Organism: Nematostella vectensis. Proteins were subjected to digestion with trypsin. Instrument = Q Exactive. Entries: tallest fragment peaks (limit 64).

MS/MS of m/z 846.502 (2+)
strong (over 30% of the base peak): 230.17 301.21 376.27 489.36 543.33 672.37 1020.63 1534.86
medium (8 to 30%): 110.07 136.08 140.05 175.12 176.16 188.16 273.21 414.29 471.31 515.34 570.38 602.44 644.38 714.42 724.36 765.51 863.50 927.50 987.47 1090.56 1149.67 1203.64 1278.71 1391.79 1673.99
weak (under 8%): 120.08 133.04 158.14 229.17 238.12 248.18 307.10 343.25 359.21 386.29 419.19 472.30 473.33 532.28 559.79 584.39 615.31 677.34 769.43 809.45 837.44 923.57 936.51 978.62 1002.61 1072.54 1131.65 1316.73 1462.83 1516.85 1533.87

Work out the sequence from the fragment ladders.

Precursor: m/z 846.502; charge: 2+; neutral mass: 1690.989 Da.

The y ions, taken from the C-terminus, build up from water plus a proton (19.018):
y1 376.27: +357.25 = K(+229.16)
y2 489.36: +113.09 = L/I
y3 602.44: +113.08 = L/I
y4 765.51: +163.07 = Y
y6 923.57: +158.06 = a mass that would fit A + S, or G + T
y7 1020.63: +97.06 = P
y8 1149.67: +129.04 = E
y9 1278.71: +129.04 = E
y10 1391.79: +113.08 = L/I
Remainder from the last y ion to MH+: 300.21 = A with the terminal +229.16

Series: b; read from: N-terminus; start: a proton (1.007):
b1 301.21: +300.20 = A with the terminal +229.16
b2 414.29: +113.08 = L/I
b3 543.33: +129.04 = E
b4 672.37: +129.04 = E
b5 769.43: +97.06 = P
b7 927.50: +158.07 = a mass that would fit A + S, or G + T
b8 1090.56: +163.06 = Y
b9 1203.64: +113.08 = L/I
b10 1316.73: +113.09 = L/I
Remaining mass between the last b ion and MH+ - H2O: 357.26 = K(+229.16)

These steps get as far as (tmt)-ALEEP<gap 158.07>YLLK(tmt), leaving the gaps open. I and L are not distinguished.

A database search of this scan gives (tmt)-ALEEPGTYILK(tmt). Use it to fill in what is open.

GT weighs 158.069, for the gap of 158.07.
Calculated mass 1690.991 Da; observed 1690.989 Da.

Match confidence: 0.99
Assigned peaks: 230.17: intact tag, 672.37: b(4), 376.27: y(1), 1020.63: y(7), 543.33: b(3), 301.21: b(1), 489.36: y(2), 414.29: b(2), 136.08: imm Y, 644.38: a(4), 273.21: a(1), 602.44: y(3), 1203.64: b(9), 1090.56: b(8), 1149.67: y(8), 765.51: y(4), 927.50: b(7), 1391.79: y(10), 515.34: a(3), 1278.71: y(9), 386.29: a(2), 1316.73: b(10), 923.57: y(6), 1072.54: b(8)-H2O, 532.28: int(PGTYI), 1131.65: y(8)-H2O, 419.19: int(PGTY), 769.43: b(5), 1002.61: y(7)-H2O